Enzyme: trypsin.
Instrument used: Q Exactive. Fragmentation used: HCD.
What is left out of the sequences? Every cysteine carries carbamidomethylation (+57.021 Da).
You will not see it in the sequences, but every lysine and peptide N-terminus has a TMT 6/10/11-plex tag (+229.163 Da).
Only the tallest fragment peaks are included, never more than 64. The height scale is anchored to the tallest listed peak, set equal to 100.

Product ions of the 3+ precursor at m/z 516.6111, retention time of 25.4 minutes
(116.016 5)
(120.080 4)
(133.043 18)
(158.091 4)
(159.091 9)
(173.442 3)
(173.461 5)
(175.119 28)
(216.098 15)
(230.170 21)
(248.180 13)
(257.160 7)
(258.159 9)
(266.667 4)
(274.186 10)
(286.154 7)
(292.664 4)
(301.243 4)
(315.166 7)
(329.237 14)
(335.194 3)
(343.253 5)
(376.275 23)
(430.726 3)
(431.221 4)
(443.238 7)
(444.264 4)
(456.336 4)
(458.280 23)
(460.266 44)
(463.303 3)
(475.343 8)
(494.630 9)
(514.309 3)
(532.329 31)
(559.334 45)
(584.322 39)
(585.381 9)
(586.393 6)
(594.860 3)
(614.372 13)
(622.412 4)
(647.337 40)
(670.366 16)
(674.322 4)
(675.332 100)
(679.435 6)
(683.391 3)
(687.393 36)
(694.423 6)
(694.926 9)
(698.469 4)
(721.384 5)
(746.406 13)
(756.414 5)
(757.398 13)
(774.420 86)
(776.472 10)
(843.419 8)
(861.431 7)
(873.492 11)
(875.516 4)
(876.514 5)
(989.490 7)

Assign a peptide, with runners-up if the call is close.
VEGCVSQVWVR
Confidence in the match: confident, 99%

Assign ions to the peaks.
m/z 675.332: b4+
m/z 774.420: y6+
m/z 559.334: y4+
m/z 460.266: y3+
m/z 647.337: a4+
m/z 687.393: y5+
m/z 175.119: y1+
m/z 458.280: b2+
m/z 230.170: intact tag
m/z 133.043: imm C(cam)
m/z 670.366: y5-NH3+
m/z 216.098: int(SQ)
m/z 329.237: b1+
m/z 757.398: y6-NH3+
m/z 873.492: y7+
m/z 274.186: y2+
m/z 159.091: imm W
m/z 258.159: int(VW-CO)
m/z 843.419: b6-H2O+
m/z 861.431: b6+
m/z 443.238: y3-NH3+
m/z 286.154: int(VW)
m/z 315.166: int(VSQ)
m/z 257.160: y2-NH3+
m/z 989.490: b7+
m/z 756.414: y6-H2O+
m/z 301.243: a1+
m/z 158.091: y1-NH3+

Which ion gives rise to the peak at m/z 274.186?
The peak at m/z 274.186 is y2+: the last 2 residues (VR), charge 1+.